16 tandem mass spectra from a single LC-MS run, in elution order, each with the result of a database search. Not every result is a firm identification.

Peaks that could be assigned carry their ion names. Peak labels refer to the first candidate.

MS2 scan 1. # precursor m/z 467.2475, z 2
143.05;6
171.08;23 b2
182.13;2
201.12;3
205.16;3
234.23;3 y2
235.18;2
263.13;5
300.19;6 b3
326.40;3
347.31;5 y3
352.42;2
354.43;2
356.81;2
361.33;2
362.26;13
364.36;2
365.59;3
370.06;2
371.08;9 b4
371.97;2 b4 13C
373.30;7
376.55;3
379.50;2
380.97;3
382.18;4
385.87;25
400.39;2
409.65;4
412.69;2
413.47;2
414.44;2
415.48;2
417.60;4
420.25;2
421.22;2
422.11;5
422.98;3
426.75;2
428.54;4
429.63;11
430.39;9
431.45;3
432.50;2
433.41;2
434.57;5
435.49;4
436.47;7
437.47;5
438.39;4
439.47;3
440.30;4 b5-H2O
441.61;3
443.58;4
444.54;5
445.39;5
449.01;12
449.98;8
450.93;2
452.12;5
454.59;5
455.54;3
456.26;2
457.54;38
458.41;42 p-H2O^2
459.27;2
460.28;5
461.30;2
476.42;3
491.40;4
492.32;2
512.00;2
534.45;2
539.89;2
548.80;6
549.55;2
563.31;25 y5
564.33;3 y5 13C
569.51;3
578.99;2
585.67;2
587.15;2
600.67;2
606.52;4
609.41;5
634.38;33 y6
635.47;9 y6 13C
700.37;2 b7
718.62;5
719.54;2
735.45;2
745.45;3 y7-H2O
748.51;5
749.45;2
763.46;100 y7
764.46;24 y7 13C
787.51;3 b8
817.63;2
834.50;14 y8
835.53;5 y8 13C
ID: VAEASELSK
Certainty: 99%
Mods: none; Monoisotopic mass: 932.4815 Da; Error: -1.1 ppm; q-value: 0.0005

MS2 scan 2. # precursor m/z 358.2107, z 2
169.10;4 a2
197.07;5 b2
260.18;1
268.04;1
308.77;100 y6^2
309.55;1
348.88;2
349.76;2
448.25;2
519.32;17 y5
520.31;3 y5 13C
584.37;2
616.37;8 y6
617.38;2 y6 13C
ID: VPAFKPG
Certainty: 98%
Mods: none; Monoisotopic mass: 714.4065 Da; Error: +0.5 ppm; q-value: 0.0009

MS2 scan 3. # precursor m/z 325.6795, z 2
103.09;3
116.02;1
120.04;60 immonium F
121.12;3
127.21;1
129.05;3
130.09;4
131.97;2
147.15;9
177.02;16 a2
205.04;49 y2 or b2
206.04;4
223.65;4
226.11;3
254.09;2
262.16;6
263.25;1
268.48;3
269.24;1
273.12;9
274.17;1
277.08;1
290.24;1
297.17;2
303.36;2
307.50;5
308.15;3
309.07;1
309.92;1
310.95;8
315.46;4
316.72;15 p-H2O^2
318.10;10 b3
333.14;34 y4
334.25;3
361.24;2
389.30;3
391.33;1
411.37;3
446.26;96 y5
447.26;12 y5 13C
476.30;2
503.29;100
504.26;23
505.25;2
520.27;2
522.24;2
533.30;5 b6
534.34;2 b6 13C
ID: GFIGASV
Certainty: 85%
Mods: none; Monoisotopic mass: 649.3435 Da; Error: +1.4 ppm; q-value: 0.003

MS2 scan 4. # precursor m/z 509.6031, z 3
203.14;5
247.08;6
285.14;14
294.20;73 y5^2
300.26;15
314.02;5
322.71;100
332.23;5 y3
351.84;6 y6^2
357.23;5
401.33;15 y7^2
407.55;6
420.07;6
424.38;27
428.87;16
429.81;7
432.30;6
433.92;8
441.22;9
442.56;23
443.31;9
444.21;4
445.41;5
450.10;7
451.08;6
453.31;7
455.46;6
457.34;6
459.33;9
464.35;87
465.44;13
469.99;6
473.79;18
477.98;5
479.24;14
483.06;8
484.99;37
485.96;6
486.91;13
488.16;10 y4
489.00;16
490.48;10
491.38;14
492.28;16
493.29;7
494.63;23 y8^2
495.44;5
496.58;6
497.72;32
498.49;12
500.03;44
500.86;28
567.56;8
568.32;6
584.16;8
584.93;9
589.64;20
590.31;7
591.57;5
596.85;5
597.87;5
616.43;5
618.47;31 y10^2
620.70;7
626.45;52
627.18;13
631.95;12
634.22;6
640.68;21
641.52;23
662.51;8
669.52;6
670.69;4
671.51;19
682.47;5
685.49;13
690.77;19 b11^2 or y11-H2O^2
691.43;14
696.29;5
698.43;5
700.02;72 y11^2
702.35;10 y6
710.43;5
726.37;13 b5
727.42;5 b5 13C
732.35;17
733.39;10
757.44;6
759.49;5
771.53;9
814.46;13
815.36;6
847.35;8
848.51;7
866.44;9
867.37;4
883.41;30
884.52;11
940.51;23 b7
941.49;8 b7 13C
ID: KYTFE[+57.0215]VDVRANK
Certainty: 30%
Other possibilities: [+57.0215]-KYTFEVDVRANK [25%]; K[+57.0215]YTFEVDVRANK [10%]
The peaks do not settle the modification site.

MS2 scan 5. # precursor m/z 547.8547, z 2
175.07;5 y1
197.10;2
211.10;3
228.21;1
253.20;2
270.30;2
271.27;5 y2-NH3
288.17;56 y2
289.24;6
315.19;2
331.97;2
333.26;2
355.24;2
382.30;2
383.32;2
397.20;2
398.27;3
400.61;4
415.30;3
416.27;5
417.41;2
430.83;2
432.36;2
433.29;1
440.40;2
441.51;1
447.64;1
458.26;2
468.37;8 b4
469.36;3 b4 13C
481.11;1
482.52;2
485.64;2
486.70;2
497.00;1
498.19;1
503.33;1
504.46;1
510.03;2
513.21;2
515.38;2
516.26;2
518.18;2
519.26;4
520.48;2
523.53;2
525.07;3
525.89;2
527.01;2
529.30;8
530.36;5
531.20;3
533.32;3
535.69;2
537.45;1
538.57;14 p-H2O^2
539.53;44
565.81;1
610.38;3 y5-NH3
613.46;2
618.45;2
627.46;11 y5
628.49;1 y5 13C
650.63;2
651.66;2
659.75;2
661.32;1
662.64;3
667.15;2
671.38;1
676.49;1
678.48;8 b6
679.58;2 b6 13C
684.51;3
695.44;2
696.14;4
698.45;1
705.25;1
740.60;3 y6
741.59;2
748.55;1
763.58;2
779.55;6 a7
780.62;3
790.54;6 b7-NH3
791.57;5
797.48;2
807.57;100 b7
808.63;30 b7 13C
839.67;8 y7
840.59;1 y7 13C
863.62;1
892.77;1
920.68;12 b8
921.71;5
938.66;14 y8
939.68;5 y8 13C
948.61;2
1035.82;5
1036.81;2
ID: RVVIPIELR
Certainty: 99%
Mods: none; Monoisotopic mass: 1093.6972 Da; Error: -2.1 ppm; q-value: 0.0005

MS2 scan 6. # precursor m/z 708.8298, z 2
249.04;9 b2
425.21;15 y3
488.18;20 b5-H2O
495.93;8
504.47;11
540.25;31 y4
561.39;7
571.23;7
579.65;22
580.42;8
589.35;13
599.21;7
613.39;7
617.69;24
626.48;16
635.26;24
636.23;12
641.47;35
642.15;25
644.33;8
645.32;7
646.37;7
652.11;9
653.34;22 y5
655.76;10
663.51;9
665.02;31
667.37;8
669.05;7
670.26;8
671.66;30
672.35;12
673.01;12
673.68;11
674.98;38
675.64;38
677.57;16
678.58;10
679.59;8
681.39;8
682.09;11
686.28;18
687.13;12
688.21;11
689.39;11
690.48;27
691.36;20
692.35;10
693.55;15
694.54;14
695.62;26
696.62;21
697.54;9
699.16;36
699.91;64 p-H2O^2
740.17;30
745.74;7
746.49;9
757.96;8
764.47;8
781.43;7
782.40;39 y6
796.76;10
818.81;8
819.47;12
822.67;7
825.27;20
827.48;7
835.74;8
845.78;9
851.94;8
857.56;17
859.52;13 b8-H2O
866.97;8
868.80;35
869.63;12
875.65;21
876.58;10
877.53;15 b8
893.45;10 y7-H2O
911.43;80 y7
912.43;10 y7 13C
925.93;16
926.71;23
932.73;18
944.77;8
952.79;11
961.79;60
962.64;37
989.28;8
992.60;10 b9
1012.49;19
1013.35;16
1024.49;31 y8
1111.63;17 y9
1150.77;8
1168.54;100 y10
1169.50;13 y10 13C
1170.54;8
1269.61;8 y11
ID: FTGSIEEIDYDK
Certainty: 99%
Mods: none; Monoisotopic mass: 1415.6456 Da; Error: -0.4 ppm; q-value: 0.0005

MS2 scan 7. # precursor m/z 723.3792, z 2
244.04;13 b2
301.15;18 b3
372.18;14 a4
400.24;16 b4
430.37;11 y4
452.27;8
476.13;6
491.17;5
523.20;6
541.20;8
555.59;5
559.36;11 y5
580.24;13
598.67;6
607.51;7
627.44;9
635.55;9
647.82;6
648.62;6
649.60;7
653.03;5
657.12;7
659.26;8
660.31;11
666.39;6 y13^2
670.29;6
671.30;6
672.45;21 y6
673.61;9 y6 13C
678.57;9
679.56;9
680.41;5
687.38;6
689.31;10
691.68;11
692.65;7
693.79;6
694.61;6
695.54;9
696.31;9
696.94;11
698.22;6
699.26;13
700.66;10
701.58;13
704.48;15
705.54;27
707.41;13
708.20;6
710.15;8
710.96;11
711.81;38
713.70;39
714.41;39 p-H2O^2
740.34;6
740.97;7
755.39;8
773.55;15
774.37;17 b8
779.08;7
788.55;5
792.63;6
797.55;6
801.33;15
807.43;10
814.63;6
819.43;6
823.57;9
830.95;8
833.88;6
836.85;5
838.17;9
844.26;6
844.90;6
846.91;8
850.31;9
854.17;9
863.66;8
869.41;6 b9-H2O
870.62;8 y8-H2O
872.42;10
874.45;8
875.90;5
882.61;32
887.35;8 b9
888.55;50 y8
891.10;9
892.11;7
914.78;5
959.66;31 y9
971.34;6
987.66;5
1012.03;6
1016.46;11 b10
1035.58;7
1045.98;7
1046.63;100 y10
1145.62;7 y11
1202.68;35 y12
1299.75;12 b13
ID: [+57.0215]-GEGVSASELEALVK
Certainty: 65%
Other possibilities: GE[+57.0215]GVSASELEALVK [10%]
The peaks do not settle the modification site.

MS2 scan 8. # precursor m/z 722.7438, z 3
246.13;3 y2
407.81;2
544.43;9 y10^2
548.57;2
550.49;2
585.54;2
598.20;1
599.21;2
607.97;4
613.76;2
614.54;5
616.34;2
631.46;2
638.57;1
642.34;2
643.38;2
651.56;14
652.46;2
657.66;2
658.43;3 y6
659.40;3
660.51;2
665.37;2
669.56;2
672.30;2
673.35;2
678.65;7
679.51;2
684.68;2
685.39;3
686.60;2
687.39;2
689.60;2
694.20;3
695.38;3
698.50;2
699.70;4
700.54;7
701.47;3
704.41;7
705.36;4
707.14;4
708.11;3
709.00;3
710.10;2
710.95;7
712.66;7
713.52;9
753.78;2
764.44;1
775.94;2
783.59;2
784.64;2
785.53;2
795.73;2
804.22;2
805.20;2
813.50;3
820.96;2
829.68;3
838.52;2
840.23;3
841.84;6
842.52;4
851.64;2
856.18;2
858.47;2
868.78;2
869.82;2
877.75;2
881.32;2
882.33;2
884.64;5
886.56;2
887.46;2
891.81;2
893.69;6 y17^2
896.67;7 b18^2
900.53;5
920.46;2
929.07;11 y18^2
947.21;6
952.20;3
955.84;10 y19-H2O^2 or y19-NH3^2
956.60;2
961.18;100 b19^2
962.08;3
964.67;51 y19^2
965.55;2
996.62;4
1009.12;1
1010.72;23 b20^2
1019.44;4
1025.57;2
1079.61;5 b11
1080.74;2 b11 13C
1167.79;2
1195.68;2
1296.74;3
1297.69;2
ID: [+26.0157]-IVAAGSGRVLESGERVALEVK
Certainty: 85%
Mods: an acetaldehyde adduct on the N-terminus; Monoisotopic mass: 2165.2168 Da; Error: -3.3 ppm; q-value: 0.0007

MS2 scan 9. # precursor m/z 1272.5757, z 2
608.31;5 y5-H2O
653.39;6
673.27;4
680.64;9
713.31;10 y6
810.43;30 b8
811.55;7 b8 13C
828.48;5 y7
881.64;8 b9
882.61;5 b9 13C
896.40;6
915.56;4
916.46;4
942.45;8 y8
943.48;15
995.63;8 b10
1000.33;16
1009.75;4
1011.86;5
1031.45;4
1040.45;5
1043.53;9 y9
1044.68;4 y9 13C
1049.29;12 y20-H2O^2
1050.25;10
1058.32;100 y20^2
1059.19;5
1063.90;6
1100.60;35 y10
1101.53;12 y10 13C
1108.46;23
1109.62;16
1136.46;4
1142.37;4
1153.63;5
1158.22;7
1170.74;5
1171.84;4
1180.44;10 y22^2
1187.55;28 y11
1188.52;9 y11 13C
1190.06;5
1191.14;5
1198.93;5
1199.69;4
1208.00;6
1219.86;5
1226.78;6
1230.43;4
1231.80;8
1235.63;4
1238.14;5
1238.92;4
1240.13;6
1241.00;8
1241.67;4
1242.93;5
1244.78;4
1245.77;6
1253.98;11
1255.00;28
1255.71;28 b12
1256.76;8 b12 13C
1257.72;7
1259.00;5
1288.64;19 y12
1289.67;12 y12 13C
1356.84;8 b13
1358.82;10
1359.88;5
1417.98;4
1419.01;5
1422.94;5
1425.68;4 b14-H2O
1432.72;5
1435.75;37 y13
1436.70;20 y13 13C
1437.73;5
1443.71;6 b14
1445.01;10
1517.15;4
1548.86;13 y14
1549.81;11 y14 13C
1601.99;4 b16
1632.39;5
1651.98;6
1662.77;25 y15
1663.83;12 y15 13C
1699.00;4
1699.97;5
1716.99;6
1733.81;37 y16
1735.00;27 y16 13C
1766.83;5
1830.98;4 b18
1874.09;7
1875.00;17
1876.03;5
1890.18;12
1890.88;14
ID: IAEDPQGVANLFTSGTNDSNYSDK picked at isotope +1
Certainty: 85%
Mods: none; Monoisotopic mass: 2542.1460 Da

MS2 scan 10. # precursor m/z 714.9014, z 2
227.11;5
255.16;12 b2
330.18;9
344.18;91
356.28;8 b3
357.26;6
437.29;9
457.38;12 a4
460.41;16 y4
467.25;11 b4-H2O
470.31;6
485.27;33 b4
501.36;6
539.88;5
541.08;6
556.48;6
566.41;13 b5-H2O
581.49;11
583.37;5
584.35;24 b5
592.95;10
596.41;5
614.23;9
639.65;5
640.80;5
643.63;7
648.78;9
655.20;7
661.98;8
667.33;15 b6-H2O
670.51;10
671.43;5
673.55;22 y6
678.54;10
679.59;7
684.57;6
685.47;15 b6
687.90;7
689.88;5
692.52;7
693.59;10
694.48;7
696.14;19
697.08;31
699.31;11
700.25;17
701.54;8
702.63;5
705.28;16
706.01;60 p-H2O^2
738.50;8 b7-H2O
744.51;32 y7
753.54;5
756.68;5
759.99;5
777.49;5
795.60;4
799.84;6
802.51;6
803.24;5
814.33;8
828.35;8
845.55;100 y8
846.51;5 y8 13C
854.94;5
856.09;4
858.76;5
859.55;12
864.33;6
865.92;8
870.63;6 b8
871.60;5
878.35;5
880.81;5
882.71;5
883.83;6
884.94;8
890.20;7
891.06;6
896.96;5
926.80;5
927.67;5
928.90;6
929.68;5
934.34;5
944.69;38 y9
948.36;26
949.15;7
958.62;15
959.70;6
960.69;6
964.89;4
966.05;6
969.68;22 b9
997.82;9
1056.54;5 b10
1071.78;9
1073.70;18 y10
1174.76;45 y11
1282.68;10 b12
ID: [+26.0157]-VETEVTANVSLLK
Certainty: 75%

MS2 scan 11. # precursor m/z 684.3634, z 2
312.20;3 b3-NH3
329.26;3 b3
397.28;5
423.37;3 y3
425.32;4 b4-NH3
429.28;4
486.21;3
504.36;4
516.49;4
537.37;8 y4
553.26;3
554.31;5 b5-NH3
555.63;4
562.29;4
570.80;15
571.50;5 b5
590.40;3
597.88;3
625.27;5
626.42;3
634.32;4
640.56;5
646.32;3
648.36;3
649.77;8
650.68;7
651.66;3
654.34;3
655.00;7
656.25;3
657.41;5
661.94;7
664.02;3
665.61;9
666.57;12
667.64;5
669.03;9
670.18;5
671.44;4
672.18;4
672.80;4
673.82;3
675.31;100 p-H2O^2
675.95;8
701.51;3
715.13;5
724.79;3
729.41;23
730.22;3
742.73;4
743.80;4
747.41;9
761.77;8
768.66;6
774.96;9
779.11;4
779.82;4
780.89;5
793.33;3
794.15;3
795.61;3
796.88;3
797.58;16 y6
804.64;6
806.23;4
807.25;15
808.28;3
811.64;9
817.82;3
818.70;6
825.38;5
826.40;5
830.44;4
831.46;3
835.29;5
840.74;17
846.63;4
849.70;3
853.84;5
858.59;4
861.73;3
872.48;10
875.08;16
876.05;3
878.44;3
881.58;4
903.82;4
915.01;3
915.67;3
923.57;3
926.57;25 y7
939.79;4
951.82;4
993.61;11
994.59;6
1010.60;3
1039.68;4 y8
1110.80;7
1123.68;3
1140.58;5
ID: QQ[+0.9840]AIEFINYLK
Certainty: 80%
Other possibilities: Q[+0.9840]QAIEFINYLK [15%]
The peaks do not settle the modification site.

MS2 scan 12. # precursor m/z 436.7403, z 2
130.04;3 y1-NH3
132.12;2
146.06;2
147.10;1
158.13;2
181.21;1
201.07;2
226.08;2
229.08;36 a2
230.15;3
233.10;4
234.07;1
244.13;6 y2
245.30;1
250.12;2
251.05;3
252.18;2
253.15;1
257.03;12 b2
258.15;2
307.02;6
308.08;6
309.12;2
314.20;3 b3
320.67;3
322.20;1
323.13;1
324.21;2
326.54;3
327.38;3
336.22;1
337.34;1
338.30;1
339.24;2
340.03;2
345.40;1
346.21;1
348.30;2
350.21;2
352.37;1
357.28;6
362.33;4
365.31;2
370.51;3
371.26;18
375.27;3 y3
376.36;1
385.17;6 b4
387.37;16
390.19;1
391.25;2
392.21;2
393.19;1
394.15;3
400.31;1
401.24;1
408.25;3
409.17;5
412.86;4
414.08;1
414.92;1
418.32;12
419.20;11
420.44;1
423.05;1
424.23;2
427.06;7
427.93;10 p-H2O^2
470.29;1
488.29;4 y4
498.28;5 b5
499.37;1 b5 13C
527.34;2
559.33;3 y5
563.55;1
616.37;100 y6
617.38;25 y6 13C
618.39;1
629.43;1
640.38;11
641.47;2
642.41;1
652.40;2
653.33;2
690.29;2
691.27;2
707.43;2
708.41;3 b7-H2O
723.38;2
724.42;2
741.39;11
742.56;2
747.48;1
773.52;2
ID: [+26.0157]-VMGAIMPK
Certainty: 80%

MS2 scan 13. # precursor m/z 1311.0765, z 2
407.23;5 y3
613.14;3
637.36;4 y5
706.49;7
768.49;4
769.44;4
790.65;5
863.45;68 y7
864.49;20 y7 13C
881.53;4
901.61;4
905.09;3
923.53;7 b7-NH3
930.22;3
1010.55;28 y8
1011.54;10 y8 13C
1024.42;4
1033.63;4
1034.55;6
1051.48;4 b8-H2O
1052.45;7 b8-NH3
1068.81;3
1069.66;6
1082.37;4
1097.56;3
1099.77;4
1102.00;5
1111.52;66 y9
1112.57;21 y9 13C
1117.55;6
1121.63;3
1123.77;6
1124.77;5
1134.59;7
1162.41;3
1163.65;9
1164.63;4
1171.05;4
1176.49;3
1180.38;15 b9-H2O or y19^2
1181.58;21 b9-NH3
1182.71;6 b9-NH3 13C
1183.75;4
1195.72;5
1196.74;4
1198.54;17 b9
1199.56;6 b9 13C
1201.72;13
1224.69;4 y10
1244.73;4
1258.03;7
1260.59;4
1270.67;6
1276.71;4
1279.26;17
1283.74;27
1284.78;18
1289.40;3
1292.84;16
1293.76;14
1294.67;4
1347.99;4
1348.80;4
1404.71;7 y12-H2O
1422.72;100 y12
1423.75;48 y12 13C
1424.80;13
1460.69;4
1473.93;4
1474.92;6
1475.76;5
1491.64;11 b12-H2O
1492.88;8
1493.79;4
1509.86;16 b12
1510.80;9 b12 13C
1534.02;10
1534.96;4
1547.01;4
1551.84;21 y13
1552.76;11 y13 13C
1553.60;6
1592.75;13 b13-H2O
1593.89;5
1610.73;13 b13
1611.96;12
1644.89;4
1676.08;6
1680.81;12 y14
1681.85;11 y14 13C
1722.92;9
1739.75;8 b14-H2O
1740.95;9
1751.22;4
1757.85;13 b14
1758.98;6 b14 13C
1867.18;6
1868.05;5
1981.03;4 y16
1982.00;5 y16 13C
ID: M[+15.9949]LTYDNWEEPTITFPEDDPYK picked at isotope +1
Certainty: 98%
Mods: oxidation on M1; Monoisotopic mass: 2619.1363 Da; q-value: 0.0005

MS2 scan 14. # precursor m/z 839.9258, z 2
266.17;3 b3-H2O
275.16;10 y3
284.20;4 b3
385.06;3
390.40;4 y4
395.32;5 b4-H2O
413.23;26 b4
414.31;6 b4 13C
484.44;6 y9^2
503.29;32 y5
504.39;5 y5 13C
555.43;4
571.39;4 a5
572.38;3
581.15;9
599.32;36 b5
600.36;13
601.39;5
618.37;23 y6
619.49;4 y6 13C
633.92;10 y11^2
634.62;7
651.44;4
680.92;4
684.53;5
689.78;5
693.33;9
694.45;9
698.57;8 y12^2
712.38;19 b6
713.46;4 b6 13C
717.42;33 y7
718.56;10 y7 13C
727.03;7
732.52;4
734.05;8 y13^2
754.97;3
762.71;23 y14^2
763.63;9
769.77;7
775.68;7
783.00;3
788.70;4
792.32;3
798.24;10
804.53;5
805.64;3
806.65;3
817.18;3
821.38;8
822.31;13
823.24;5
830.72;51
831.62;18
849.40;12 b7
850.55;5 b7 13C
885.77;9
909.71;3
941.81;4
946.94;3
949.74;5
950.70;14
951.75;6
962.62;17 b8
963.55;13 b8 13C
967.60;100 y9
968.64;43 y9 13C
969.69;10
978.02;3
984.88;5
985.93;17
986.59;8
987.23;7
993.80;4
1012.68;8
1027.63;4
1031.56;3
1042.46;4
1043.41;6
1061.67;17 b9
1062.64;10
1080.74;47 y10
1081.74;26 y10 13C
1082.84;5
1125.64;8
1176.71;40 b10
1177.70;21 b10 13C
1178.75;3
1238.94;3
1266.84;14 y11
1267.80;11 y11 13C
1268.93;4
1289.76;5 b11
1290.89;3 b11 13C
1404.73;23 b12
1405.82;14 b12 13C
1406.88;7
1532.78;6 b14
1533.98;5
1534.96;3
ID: [+26.0157]-EGAEWIHLVDLDGAK
Certainty: 90%
Mods: an acetaldehyde adduct on the N-terminus; Monoisotopic mass: 1677.8362 Da; Error: +0.5 ppm; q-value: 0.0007

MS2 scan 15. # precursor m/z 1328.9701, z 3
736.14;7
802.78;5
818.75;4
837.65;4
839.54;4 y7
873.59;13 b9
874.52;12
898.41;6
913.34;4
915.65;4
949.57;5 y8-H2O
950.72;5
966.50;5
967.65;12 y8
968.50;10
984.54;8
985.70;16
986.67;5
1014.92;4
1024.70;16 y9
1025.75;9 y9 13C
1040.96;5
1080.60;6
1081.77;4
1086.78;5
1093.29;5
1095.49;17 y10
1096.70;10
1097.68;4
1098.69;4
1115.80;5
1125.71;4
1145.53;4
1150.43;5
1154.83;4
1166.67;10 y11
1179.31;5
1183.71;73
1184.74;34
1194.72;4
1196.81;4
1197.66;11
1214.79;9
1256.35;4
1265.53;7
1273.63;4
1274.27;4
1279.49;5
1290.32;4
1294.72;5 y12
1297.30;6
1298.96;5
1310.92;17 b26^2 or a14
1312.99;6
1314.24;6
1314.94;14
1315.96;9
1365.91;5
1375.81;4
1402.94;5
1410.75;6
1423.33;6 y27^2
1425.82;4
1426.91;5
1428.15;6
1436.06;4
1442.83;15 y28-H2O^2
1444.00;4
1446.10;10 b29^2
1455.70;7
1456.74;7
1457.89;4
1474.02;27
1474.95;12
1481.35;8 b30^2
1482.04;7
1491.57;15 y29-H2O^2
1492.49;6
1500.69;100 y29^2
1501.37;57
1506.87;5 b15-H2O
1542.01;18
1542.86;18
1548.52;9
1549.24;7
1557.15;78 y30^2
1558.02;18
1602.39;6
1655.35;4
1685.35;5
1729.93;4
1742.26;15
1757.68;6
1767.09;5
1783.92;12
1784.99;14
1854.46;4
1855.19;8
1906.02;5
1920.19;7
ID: GTNVTVN[+0.9840]SVLPGPTWTEGVASYMEGAAQAAGQDTDTFIK
Certainty: 40%
Other possibilities: GTN[+0.9840]VTVNSVLPGPTWTEGVASYMEGAAQAAGQDTDTFIK [35%]
The peaks do not settle the modification site.

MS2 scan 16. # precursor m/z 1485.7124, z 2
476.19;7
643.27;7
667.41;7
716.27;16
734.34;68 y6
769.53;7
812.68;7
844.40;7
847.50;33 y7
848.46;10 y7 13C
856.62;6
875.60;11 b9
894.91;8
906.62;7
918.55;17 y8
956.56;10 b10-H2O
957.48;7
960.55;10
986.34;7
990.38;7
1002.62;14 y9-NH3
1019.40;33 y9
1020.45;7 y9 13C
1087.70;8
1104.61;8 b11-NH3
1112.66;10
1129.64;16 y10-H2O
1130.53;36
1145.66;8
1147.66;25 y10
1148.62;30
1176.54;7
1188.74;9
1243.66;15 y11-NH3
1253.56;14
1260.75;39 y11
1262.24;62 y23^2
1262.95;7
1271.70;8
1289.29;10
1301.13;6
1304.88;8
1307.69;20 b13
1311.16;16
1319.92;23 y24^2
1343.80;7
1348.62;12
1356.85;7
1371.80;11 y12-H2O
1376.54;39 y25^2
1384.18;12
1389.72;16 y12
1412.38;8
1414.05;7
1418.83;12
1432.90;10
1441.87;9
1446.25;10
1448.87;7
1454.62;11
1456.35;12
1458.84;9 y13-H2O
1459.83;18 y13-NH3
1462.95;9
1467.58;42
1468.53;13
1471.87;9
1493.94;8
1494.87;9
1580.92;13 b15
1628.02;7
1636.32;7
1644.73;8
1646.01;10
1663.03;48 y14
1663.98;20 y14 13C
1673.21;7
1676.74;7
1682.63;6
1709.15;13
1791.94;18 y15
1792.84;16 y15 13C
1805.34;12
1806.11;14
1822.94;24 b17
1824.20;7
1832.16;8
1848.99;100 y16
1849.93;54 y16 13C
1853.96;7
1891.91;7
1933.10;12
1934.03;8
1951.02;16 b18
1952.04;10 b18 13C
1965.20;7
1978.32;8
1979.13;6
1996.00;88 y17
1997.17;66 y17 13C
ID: AFIN[+0.9840]GNTGVVFGEWSEIQTAIEENQSK picked at isotope +1
Certainty: 75%
Other possibilities: AFINGN[+0.9840]TGVVFGEWSEIQTAIEENQSK picked at isotope +1 [10%]

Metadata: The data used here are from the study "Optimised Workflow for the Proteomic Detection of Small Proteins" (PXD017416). Sample species: Bacillus subtilis subsp. subtilis str. 168. Recorded for this sample: strain: 168 trp+; material: cells (intracellular proteins); extract: Lys-C digest; method: LTQ Orbitrap Elite, CID. The fragmentation method was CID. The fragment scans are low resolution (about ±0.5 m/z).